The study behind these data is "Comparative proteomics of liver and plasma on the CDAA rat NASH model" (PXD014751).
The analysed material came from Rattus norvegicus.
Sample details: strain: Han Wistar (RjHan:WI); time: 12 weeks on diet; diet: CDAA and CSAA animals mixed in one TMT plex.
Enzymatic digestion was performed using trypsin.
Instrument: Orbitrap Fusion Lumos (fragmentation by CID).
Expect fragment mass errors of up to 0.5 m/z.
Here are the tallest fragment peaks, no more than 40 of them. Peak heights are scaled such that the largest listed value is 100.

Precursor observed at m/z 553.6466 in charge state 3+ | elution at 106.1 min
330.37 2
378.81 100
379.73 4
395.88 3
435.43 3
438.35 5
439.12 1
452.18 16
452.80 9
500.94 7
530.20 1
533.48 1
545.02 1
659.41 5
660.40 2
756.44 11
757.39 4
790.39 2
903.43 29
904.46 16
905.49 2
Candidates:
#1 [+229.1629]-HYPYIPPGEK[+229.1629] (0.90)
Error: -3.3 ppm | Share of listed intensity explained: 88% | Bond coverage: 3 of 9 | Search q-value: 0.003 | Protein: Glutathione S-transferase alpha-3 (Gsta3, P04904) | Taxon: Rattus norvegicus | Termini: one end was not made by the enzyme | Stretches of unproven order: H1-Y4, P7-K10
Ions assigned: 659.41 (y4), 756.44 (y5), 378.81 (y5²⁺), 435.43 (y6²⁺), 790.39 (b4), 395.88 (b4²⁺), 903.43 (b5), 452.18 (b5²⁺), 500.94 (b6²⁺), 660.40 (y4 13C), 757.39 (y5 13C), 904.46 (b5 13C)